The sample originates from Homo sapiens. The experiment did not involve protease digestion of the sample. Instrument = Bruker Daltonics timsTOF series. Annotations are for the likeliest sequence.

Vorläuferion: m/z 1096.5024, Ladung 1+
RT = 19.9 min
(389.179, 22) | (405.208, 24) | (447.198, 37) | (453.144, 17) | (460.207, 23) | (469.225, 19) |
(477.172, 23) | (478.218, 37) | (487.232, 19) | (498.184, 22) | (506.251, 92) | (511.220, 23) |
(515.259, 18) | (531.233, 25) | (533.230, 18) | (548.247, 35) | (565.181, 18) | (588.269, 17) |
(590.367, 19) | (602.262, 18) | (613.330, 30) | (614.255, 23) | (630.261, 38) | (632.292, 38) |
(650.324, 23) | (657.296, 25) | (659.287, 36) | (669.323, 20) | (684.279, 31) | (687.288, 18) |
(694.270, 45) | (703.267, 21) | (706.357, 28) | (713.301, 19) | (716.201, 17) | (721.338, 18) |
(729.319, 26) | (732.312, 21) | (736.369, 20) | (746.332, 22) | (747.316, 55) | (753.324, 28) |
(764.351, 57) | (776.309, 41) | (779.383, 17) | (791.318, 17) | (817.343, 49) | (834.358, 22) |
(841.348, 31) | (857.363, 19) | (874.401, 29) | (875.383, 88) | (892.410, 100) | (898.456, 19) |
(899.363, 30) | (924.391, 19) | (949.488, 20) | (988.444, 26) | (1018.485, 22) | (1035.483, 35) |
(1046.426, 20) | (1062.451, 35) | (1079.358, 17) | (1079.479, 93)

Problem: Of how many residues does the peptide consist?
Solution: Residue count: 9.

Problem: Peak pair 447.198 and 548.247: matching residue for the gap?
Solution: The step is 101.049; threonine (T) has residue mass 101.048 and matches it.

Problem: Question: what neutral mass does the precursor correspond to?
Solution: Multiplying (m/z − 1.00728) by 1 gives a neutral mass of 1095.495 Da.

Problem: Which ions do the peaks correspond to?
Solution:
mz,ion
447.20,y3 +NQW
548.25,y4 +T
834.36,y7 +NTA
478.22,b4
650.32,b6 +AT
764.35,b7 +N
892.41,b8 +Q
531.23,y4-17
602.26,y5-17
817.34,y7-17
460.21,b4-18
632.29,b6-18
746.33,b7-18
747.32,b7-17
874.40,b8-18
875.38,b8-17
1079.48,prec-17

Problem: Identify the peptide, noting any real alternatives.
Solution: VYNTATNQW
Estimated probability: 0.99
Close rivals: none in contention

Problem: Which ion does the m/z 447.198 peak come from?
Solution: The ion at m/z 447.198 is y3, corresponding to the last 3 residues (NQW), charge 1+.

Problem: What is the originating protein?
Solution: Host cell factor 1 (HCFC1, P51610), residues 61 to 69; it is shared, with other genes numbering 1.

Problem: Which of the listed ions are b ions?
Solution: b4, b6, b7 and b8.

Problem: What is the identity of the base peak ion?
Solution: m/z 892.410 is due to b8, that is, the first 8 residues (VYNTATNQ), charge 1+.